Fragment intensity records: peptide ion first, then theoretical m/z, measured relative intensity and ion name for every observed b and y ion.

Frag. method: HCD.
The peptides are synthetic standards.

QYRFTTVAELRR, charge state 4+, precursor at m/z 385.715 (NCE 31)
166.114[1%][y2++] 175.119[43%][y1] 222.656[100%][y3++] 282.171[1%][y7+++] 287.177[7%][y4++] 322.696[81%][y5++] 331.220[2%][y2] 372.230[89%][y6++] 416.911[10%][y10+++] 422.754[89%][y7++]
444.304[6%][y3] 448.230[3%][b3] 455.914[3%][b11+++] 471.265[36%][y11+++] 473.277[24%][y8++] 546.812[10%][y9++] 573.347[5%][y4] 644.384[9%][y5] 743.452[1%][y6] 797.394[1%][b6]

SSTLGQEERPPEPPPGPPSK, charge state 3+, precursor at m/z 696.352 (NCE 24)
147.113[1%][y1] 175.071[3%][b2] 276.119[10%][b3] 340.192[1%][y7++] 388.719[11%][y8++] 389.203[8%][b4] 446.225[3%][b5] 494.738[2%][b9++] 543.265[1%][b10++] 550.293[6%][y11++]
574.283[2%][b6] 582.325[4%][y6] 628.343[7%][y12++] 656.312[4%][b12++] 679.377[3%][y7] 692.865[15%][y13++] 703.326[2%][b7] 757.386[25%][y14++] 776.430[9%][y8] 821.415[21%][y15++]
849.926[100%][y16++] 906.468[22%][y17++] 956.992[9%][y18++] 988.469[3%][b9] 1002.525[1%][y10] 1099.578[3%][y11] 1311.618[2%][b12]

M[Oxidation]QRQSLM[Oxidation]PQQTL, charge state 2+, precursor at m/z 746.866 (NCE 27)
132.102[3%][y1] 233.150[5%][y2] 276.101[2%][b2] 361.208[9%][y3] 380.692[1%][b6++] 432.202[4%][b3] 454.210[10%][b7++] 489.267[2%][y4] 502.736[1%][b8++] 560.261[3%][b4]
566.766[10%][b9++] 586.320[47%][y5] 630.795[16%][b10++] 647.293[4%][b5] 681.319[14%][b11++] 733.355[6%][y6] 760.377[19%][b6] 907.412[100%][b7] 1132.524[15%][b9] 1217.631[2%][y10]
1260.582[5%][b10]

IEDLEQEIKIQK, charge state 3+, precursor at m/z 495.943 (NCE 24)
147.113[4%][y1] 243.134[20%][b2] 275.171[2%][y2] 315.221[1%][y5++] 358.161[5%][b3] 388.255[3%][y3] 443.771[2%][y7++] 471.245[1%][b4] 508.293[6%][y8++] 516.350[3%][y4]
564.835[9%][y9++] 600.288[1%][b5] 622.348[100%][y10++] 629.434[2%][y5] 686.870[72%][y11++] 728.346[1%][b6] 758.477[3%][y6] 857.389[2%][b7] 886.536[2%][y7] 1015.578[3%][y8]
1098.568[2%][b9]

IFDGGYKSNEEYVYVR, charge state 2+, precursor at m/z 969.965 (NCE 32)
175.119[28%][y1] 261.160[12%][b2] 274.187[8%][y2] 376.187[6%][b3] 437.251[23%][y3] 490.230[6%][b5] 536.319[13%][y4] 643.822[17%][y10++] 653.293[8%][b6] 699.382[20%][y5]
725.354[7%][y11++] 753.865[4%][y12++] 782.376[47%][y13++] 828.425[16%][y6] 839.889[35%][y14++] 868.420[5%][b8] 913.423[35%][y15++] 957.468[14%][y7] 982.463[3%][b9] 1071.510[25%][y8]
1158.543[100%][y9] 1240.548[4%][b11] 1286.638[34%][y10] 1403.611[3%][b12] 1449.701[7%][y11] 1502.680[4%][b13] 1506.722[5%][y12] 1563.744[12%][y13] 1678.771[10%][y14]

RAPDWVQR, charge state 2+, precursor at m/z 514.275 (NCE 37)
175.119[61%][y1] 228.146[11%][b2] 303.178[7%][y2] 313.656[2%][b5++] 325.198[1%][b3] 363.190[1%][b6++] 400.706[13%][y6++] 402.246[5%][y3] 436.225[1%][y7++] 440.225[98%][b4]
588.325[100%][y4] 626.305[48%][b5] 703.352[11%][y5] 725.373[28%][b6] 800.405[44%][y6] 853.432[16%][b7] 871.442[31%][y7]

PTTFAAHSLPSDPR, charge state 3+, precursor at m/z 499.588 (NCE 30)
175.119[14%][y1] 199.108[8%][b2] 272.172[100%][y2] 286.145[2%][y5++] 300.155[3%][b3] 363.682[6%][b7++] 407.198[10%][b8++] 454.733[3%][y8++] 463.740[2%][b9++] 474.231[2%][y4]
518.261[2%][b5] 571.283[13%][y5] 589.298[2%][b6] 613.296[6%][b12++] 649.828[3%][y12++] 684.367[3%][y6] 700.352[5%][y13++] 726.357[2%][b7] 771.400[5%][y7] 813.389[2%][b8]
908.458[3%][y8] 926.473[4%][b9]

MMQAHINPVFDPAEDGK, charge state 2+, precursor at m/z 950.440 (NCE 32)
147.113[4%][y1] 204.134[18%][y2] 263.088[2%][b2] 319.161[17%][y3] 391.147[11%][b3] 448.204[9%][y4] 462.184[7%][b4] 519.241[5%][y5] 599.243[41%][b5] 616.294[100%][y6]
642.797[1%][b11++] 691.323[1%][b12++] 712.327[32%][b6] 719.852[8%][y13++] 731.321[13%][y7] 755.370[2%][y14++] 819.400[2%][y15++] 826.370[32%][b7] 878.389[11%][y8] 884.920[2%][y16++]
923.423[2%][b8] 977.457[3%][y9] 1022.491[9%][b9] 1074.510[30%][y10] 1169.559[6%][b10] 1188.553[23%][y11] 1284.586[28%][b11] 1301.637[11%][y12] 1438.696[6%][y13] 1452.676[2%][b13]
1509.733[2%][y14] 1581.719[2%][b14] 1696.746[3%][b15] 1753.767[1%][b16]

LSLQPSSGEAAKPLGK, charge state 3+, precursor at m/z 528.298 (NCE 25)
147.113[1%][y1] 201.123[9%][b2] 204.134[1%][y2] 314.207[2%][b3] 342.724[1%][y7++] 414.271[3%][y4] 435.756[1%][y9++] 442.266[7%][b4] 479.272[1%][y10++] 522.788[2%][y11++]
542.366[1%][y5] 571.314[100%][y12++] 613.403[1%][y6] 626.351[6%][b6] 635.344[10%][y13++] 684.440[1%][y7] 691.886[16%][y14++] 735.402[17%][y15++] 870.504[1%][y9] 957.536[1%][y10]
1044.568[1%][y11] 1141.621[4%][y12]

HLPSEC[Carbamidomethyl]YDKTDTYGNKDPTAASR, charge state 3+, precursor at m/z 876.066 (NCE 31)
175.119[4%][y1] 251.150[100%][b2] 333.188[4%][y3] 602.326[83%][y6] 640.815[5%][y12++] 717.353[14%][y7] 812.900[5%][y15++] 845.448[3%][y8] 870.413[5%][y16++] 1016.512[10%][y10]
1031.960[4%][y18++] 1139.998[4%][y20++] 1188.524[80%][y21++] 1245.066[4%][y22++] 1280.623[8%][y12] 1395.650[5%][y13] 1496.698[7%][y14] 1624.792[4%][y15]

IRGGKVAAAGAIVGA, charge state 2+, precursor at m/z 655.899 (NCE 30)
147.076[5%][y2] 246.145[13%][y3] 270.192[3%][b2] 341.722[2%][b7++] 359.229[3%][y4] 412.759[6%][b9++] 441.269[8%][b10++] 476.788[100%][b11++] 512.330[11%][b5] 533.330[95%][b12++]
582.864[37%][b13++] 611.399[13%][b6] 682.436[12%][b7] 753.473[14%][b8] 824.510[12%][b9] 881.532[3%][b10] 952.569[17%][b11] 1065.653[18%][b12]

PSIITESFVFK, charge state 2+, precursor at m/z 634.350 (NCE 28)
147.113[10%][y1] 185.092[71%][b2] 294.181[25%][y2] 298.176[80%][b3] 393.250[10%][y3] 411.260[28%][b4] 429.224[1%][y7++] 485.766[2%][y8++] 512.308[6%][b5] 540.318[5%][y4]
627.350[17%][y5] 641.350[4%][b6] 728.383[3%][b7] 756.393[21%][y6] 857.440[100%][y7] 875.451[3%][b8] 970.524[78%][y8] 974.519[4%][b9] 1083.609[38%][y9] 1121.588[1%][b10]
1170.641[38%][y10]